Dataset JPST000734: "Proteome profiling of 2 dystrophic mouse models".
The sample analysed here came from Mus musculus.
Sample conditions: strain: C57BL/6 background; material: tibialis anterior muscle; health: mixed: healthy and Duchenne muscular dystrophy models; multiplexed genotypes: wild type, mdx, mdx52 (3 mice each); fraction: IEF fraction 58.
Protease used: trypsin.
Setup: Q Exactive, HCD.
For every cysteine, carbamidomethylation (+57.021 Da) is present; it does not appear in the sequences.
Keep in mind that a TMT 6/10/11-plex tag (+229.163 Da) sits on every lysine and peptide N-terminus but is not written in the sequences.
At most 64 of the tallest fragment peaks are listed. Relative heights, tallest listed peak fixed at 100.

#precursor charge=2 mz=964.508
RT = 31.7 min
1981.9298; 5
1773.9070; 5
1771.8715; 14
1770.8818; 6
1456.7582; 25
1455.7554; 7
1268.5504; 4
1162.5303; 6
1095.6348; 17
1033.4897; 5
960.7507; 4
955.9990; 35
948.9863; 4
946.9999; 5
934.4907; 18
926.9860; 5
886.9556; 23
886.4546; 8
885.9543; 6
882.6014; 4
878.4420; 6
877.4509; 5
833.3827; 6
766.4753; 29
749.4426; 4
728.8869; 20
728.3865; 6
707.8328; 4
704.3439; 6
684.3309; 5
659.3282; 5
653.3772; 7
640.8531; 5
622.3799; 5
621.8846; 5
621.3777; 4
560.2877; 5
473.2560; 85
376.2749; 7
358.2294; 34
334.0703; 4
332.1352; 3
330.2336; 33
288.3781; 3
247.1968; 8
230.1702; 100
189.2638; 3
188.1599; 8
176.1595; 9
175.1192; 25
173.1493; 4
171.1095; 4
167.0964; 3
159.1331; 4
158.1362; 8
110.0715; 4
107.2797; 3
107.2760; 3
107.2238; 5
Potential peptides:
* QDSSGQ(deam)SLESFKR | 99%
Modifications: deamidation on Q6
Elemental formula: C76[13C]8H136N20[15N]2O29
Matched intensity: 59%
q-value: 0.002
Protein: Myosin-binding protein C, fast-type (Mybpc2, Q5XKE0)
Organism: Mus musculus
Neutral mass: 1927.001 Da
Order not fixed by the main ion series: S4-G5, S7-L8, S10-K12
Assigned peaks:
1981.9298; 5 ?
1773.9070; 5 ?
1771.8715; 14 ?
1770.8818; 6 ?
1456.7582; 25 ?
1455.7554; 7 y11+
1268.5504; 4 ?
1162.5303; 6 b9+
1095.6348; 17 y7+
1033.4897; 5 b8+
960.7507; 4 ?
955.9990; 35 p-NH3++
948.9863; 4 ?
946.9999; 5 ?
934.4907; 18 ?
926.9860; 5 ?
886.9556; 23 ?
886.4546; 8 ?
885.9543; 6 ?
882.6014; 4 ?
878.4420; 6 ?
877.4509; 5 b12++
833.3827; 6 b6+
766.4753; 29 y4+
749.4426; 4 y4-NH3+
728.8869; 20 ?
728.3865; 6 y11++
707.8328; 4 ?
704.3439; 6 b5+
684.3309; 5 ?
659.3282; 5 ?
653.3772; 7 ?
640.8531; 5 ?
622.3799; 5 ?
621.8846; 5 ?
621.3777; 4 ?
560.2877; 5 b3+
473.2560; 85 b2+
376.2749; 7 ?
358.2294; 34 b1+
334.0703; 4 ?
332.1352; 3 ?
330.2336; 33 a1+
288.3781; 3 ?
247.1968; 8 ?
230.1702; 100 intact tag
189.2638; 3 ?
188.1599; 8 ?
176.1595; 9 ?
175.1192; 25 y1+
173.1493; 4 ?
171.1095; 4 ?
167.0964; 3 ?
159.1331; 4 ?
158.1362; 8 ?
110.0715; 4 ?
107.2797; 3 ?
107.2760; 3 ?
107.2238; 5 ?